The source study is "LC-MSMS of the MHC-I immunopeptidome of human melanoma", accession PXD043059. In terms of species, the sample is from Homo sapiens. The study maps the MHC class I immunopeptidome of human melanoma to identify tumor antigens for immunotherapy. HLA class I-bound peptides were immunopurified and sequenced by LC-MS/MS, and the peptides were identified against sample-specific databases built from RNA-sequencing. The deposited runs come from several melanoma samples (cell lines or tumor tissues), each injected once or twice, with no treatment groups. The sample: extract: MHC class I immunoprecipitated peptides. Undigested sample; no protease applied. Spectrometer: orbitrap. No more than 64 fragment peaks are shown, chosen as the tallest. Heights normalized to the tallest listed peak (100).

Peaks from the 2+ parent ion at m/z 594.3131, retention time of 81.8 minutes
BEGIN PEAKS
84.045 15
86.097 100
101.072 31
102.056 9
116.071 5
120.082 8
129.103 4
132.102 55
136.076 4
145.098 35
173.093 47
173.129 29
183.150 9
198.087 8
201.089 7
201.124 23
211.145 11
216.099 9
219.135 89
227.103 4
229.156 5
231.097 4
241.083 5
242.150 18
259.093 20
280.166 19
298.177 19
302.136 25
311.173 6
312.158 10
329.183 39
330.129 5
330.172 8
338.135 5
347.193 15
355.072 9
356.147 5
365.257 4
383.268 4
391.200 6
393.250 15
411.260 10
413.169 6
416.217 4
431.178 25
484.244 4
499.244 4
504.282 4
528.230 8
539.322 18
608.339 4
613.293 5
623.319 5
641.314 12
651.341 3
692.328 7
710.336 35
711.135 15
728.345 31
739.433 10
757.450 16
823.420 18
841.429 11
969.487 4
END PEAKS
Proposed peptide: TAEEPLSIQSL (0.99)
Modifications: none
Theoretical neutral mass: 1186.6081 Da
Mass error: +3.0 ppm
Matched intensity: 83%
Bond coverage: 9 of 10
Protein match: BBSome complex member BBS1 (BBS1, Q8NFJ9)
Interpreted peaks:
* 86.097 = immonium L/I
* 219.135 = y2
* 132.102 = y1
* 173.093 = b2
* 329.183 = y3-H2O
* 710.336 = b7-H2O
* 145.098 = a2
* 728.345 = b7
* 101.072 = immonium Q
* 302.136 = b3
* 431.178 = b4
* 201.124 = y2-H2O
* 259.093 = int EE
* 298.177 = int PLS
* 280.166 = int PLS-H2O
* 823.420 = b8-H2O
* 242.150 = int IQ
* 539.322 = int PLSIQ
* 757.450 = y7
* 347.193 = y3
* 84.045 = immonium E-H2O
* 641.314 = b6
* 211.145 = int PL
* 841.429 = b8
* 739.433 = y7-H2O
* 411.260 = int PLSI
* 102.056 = immonium E
* 183.150 = int PL-CO
* 216.099 = int QS
* 528.230 = b5
* 198.087 = int QS-H2O
* 201.089 = int AE
* 413.169 = b4-H2O
* 356.147 = int EEP
* 330.129 = int AEE
* 338.135 = int EEP-H2O
* 241.083 = int EE-H2O
* 969.487 = b9
* 227.103 = int EP
* 231.097 = int EE-CO
* 416.217 = int SIQS